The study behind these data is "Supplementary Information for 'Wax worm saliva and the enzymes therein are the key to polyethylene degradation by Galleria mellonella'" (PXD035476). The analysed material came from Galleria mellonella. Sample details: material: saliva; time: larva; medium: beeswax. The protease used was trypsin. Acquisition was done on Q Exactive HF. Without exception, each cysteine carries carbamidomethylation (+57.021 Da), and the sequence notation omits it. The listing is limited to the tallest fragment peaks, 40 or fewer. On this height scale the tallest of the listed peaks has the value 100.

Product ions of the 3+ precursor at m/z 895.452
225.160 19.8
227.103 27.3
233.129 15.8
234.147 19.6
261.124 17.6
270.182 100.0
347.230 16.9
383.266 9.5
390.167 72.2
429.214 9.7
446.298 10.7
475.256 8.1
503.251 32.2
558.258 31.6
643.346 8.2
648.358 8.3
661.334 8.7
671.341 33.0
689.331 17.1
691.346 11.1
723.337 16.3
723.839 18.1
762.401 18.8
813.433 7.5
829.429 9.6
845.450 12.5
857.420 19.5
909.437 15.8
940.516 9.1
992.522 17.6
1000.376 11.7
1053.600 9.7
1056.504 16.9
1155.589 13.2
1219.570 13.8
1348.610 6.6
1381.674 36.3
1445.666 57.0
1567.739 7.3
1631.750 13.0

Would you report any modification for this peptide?
Yes, it has oxidation on M16.

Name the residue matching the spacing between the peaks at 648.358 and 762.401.
The gap comes to 114.043. The residue that fits is asparagine (N), residue mass 114.043.

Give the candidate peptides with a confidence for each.
GIVLPAPYEIWPEYFM(ox)NSDVLSK
Estimated confidence: 0.99

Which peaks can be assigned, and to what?
* 234.15 = y2
* 347.23 = y3
* 446.30 = y4
* 648.36 = y6
* 762.40 = y7
* 909.44 = y8
* 1056.50 = y9
* 1219.57 = y10
* 1348.61 = y11
* 1445.67 = y12
* 723.34 = y12++
* 1631.75 = y13
* 270.18 = b3
* 383.27 = b4
* 940.52 = b9
* 1053.60 = b10
* 1381.67 = y12-CH4SO
* 1567.74 = y13-CH4SO
* 227.10 = int. PE
* 233.13 = int. PY-CO
* 261.12 = int. PY
* 390.17 = int. PYE
* 429.21 = int. EIW
* 503.25 = int. PYEI
* 558.26 = int. PAPYE
* 671.34 = int. PAPYEI
* 689.33 = int. PYEIW
* 723.84 = y12++ isotope

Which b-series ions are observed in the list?
b3, b4, b9 and b10.

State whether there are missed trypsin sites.
There are none.